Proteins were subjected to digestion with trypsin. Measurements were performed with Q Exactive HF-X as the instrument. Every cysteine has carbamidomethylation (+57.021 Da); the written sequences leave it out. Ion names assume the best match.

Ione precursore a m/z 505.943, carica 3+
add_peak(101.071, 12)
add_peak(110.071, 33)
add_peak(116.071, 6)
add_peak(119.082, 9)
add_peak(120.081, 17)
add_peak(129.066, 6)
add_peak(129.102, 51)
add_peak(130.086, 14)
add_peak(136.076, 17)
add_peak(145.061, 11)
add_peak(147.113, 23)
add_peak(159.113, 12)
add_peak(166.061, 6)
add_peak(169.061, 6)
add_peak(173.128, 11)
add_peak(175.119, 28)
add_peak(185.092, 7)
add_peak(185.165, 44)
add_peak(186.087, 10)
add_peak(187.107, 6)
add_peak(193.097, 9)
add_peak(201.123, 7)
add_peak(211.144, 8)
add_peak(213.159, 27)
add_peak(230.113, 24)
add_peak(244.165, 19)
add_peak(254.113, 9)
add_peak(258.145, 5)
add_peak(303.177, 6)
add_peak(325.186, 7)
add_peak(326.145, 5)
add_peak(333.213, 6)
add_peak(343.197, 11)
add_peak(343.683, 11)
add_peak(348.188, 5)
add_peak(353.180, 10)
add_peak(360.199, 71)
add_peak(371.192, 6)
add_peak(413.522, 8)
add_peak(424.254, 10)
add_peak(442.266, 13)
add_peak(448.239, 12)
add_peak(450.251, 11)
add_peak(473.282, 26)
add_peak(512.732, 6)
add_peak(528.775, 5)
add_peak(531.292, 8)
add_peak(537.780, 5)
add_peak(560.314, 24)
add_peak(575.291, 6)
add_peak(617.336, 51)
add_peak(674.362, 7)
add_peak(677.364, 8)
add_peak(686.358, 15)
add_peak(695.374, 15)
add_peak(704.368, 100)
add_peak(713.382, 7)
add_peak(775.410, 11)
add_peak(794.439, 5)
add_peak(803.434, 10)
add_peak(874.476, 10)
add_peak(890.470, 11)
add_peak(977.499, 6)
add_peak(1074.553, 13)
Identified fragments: 175.119 -> y1 +R | 303.177 -> y2 +Q | 360.199 -> y3 +G | 473.282 -> y4 +L | 560.314 -> y5 +S | 617.336 -> y6 +G | 704.368 -> y7 +S | 803.434 -> y8 +V | 890.470 -> y9 +S | 977.499 -> y10 +S | 1074.553 -> y11 +P | 537.780 -> y11(2+) | 213.159 -> b2 +VL | 442.266 -> b4 +TQ | 713.382 -> b7 +PSS | 686.358 -> y7-H2O | 343.683 -> y7-H2O(2+) | 528.775 -> y11-H2O(2+) | 424.254 -> b4-H2O | 695.374 -> b7-H2O | 794.439 -> b8-H2O | 185.165 -> a2 | 145.061 -> int. SG | 159.113 -> int. SV-CO | 173.128 -> int. SL-CO | 185.092 -> int. PS | 186.087 -> int. GQ | 187.107 -> int. SV | 201.123 -> int. SL | 230.113 -> int. TQ | 258.145 -> int. GSL | 325.186 -> int. LTQ-H2O | 343.197 -> int. LTQ | 371.192 -> int. PSSV | 101.071 -> imm(Q)
Possible peptides: {"VLTQPSSVSGSLGQR": "99%"}
Mods: none
Monoisotopic mass: 1514.8053 Da
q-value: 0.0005
Measured neutral mass: 1514.807 Da
Peptide ends: one end was not made by the enzyme